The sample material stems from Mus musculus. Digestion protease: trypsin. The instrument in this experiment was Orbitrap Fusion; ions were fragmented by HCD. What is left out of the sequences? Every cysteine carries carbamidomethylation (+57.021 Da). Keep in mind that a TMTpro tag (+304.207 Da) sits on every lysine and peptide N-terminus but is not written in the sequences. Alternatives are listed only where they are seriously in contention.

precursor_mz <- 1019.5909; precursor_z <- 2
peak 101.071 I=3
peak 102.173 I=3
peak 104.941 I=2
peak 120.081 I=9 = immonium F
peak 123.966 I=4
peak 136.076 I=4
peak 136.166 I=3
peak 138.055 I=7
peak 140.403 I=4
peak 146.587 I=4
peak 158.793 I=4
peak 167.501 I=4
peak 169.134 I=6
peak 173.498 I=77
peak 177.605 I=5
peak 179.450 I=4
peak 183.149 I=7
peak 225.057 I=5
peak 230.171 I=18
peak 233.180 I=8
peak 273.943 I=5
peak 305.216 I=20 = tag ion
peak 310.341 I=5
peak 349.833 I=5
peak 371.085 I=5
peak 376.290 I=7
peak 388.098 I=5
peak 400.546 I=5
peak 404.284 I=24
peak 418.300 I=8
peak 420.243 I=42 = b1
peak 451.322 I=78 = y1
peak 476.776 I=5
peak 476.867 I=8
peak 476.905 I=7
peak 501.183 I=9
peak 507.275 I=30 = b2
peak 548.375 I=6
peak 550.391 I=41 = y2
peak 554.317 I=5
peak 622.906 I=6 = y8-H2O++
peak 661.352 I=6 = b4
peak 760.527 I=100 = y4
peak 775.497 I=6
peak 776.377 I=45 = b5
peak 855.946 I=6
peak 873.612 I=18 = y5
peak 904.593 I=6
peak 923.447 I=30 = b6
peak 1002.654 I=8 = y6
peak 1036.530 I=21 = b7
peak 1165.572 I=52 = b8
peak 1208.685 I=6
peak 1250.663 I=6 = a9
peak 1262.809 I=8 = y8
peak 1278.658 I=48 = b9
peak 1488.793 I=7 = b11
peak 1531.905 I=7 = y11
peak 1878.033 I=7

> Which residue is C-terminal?
Lysine, symbol K.

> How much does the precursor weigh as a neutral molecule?
2037.167 Da [(m/z − 1.00728) × 2].

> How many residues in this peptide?
The peptide is 13 residues long.

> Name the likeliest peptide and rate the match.
  DSPGDFLELPIVK (0.99)

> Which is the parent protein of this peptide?
Nuclear pore complex protein Nup98-Nup96 (Nup98, Q6PFD9), residues 1254 to 1266.